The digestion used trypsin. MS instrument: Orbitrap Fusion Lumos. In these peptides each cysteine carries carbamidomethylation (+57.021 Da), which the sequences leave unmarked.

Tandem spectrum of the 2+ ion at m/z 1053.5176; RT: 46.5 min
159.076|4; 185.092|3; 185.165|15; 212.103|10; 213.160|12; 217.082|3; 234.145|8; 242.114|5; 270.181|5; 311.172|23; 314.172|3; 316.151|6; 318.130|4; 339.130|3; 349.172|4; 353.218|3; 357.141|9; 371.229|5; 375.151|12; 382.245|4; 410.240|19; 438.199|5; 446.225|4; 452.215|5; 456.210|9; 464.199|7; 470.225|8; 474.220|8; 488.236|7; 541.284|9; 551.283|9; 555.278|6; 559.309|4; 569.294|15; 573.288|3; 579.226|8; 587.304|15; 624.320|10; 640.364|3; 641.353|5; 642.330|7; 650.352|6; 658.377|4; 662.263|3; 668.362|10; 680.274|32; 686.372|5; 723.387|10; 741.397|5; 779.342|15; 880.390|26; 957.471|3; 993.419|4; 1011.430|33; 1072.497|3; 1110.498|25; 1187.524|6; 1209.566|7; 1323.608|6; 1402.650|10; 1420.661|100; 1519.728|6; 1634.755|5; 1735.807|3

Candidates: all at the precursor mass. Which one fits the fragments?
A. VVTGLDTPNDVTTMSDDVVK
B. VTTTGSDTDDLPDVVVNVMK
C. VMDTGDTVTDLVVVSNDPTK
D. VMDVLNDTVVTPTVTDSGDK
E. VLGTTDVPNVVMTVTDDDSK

The answer is E, VLGTTDVPNVVMTVTDDDSK. For the b and y ions, the match counts are 4 for A, 1 for B, 0 for C, 0 for D and 20 for E.

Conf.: 99%
Assigned peaks:
- internal-GT, 159.076
- a2, 185.165
- internal-PN, 212.103
- b2, 213.160
- internal-TD, 217.082
- y2, 234.145
- b3, 270.181
- internal-VPN, 311.172
- internal-TDV, 316.151
- internal-TTD, 318.130
- y3, 349.172
- b4-18, 353.218
- b4, 371.229
- internal-GTTD, 375.151
- internal-VPNV, 410.240
- y4, 464.199
- internal-PNVVM, 541.284
- a6, 559.309
- b6-18, 569.294
- y5, 579.226
- b6, 587.304
- internal-PNVVMT, 642.330
- a7, 658.377
- y6-18, 662.263
- b7-18, 668.362
- y6, 680.274
- b7, 686.372
- y7, 779.342
- y8, 880.390
- y9-18, 993.419
- y9, 1011.430
- y10, 1110.498
- y11, 1209.566
- y12, 1323.608
- y13-18, 1402.650
- y13, 1420.661
- y14, 1519.728
- y15, 1634.755
- y16, 1735.807